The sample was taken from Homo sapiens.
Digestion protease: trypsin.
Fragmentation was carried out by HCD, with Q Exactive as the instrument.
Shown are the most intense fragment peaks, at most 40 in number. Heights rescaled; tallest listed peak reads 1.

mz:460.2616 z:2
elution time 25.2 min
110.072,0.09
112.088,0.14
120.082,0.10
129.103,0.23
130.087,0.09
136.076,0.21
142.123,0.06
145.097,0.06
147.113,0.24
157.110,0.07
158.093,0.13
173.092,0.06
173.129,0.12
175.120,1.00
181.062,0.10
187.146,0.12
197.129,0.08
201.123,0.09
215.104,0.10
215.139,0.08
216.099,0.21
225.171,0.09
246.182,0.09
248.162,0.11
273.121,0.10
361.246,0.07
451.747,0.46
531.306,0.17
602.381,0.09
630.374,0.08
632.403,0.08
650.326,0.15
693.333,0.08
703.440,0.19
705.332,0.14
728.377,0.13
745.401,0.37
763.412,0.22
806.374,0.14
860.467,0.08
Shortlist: {"RLFNVDR": "99%"}
Elemental formula: C40H66N14O11 | Backbone bonds with an ion: 5 of 6 | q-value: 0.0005 | Source protein: Proteasome subunit alpha type-3 (PSMA3, P25788) | Protein positions: 66-72 | Order not fixed by the main ion series: F3-N4
Ion assignments: y1 +R (175.120) | y5 (650.326) | y6 +L (763.412) | b4 (531.306) | b5 +V (630.374) | b6 +D (745.401) | y1-H2O (157.110) | y1-NH3 (158.093) | y2-NH3 (273.121) | b6-NH3 (728.377) | a5 (602.381) | precursor-NH3^2 (451.747) | internal VD (215.104) | Imm-R-NH3 (112.088) | Imm-F (120.082)